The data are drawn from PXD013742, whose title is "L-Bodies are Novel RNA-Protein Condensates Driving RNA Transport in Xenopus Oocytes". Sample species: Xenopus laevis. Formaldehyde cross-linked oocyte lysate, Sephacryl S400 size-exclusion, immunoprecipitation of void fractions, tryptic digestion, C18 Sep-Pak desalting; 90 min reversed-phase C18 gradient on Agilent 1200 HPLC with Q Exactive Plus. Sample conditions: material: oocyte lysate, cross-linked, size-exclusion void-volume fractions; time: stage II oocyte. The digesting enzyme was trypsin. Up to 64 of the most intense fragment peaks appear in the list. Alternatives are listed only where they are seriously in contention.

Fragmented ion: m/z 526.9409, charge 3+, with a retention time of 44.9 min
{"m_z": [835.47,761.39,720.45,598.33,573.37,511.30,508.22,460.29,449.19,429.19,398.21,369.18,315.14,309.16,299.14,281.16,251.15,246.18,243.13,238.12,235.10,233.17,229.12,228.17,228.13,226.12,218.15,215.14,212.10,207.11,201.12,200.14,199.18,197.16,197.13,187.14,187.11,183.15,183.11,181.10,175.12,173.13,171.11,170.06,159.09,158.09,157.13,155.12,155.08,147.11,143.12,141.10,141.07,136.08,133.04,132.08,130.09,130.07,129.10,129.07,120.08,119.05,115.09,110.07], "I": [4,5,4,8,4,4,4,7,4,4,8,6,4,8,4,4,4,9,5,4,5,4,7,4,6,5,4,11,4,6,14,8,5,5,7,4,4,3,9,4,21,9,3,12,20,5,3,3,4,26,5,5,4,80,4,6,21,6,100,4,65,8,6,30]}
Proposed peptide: WQNLIYYSLGGHK
Certainty: 99%
Formula: C75H107N19O19
Calculated monoisotopic mass: 1577.7991 Da
Mass error: +1.1 ppm
Bond coverage: 6 of 12
Peak identities:
immonium H	110.07
y1-H2O+	129.10
y1-NH3+	130.09
immonium Y	136.08
y1+	147.11
immonium W	159.09
internal LGG	228.13
y4+	398.21
b3+	429.19
y5+	511.30
y6+	598.33
y7+	761.39